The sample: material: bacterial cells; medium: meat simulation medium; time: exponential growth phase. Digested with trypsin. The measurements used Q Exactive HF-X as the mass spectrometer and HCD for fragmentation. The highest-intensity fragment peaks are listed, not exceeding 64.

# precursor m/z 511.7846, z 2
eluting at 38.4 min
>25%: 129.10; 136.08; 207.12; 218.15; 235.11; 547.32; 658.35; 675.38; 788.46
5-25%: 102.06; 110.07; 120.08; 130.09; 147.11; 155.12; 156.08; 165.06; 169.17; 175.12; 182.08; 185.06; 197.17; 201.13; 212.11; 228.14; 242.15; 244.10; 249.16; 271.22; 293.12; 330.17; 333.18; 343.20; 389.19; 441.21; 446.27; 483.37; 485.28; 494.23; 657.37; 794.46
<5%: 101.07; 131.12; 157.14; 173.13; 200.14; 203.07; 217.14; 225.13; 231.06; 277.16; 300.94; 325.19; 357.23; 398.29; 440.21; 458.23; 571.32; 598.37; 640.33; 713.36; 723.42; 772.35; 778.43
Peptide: AYIQTLDAK
Probability: 99%
Modifications: none | Monoisotopic mass: 1021.5444 Da | Precursor mass error: +10.0 ppm | Bond coverage: 7 of 8 | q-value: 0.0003 | Neutral mass: 1021.555 Da | Order not fixed by the main ion series: A1-Y2
Ion assignments:
101.07,Q immonium
129.10,y1-H2O
130.09,y1-NH3
136.08,Y immonium
147.11,y1
200.14,y2-H2O
201.13,y2-NH3
207.12,a2
218.15,y2
235.11,b2
242.15,internal IQ
249.16,internal YI-CO
277.16,internal YI
325.19,internal IQT-H2O
330.17,internal TLD
333.18,y3
343.20,internal IQT
446.27,y4
458.23,internal QTLD
547.32,y5
657.37,y6-H2O
658.35,y6-NH3
675.38,y6
788.46,y7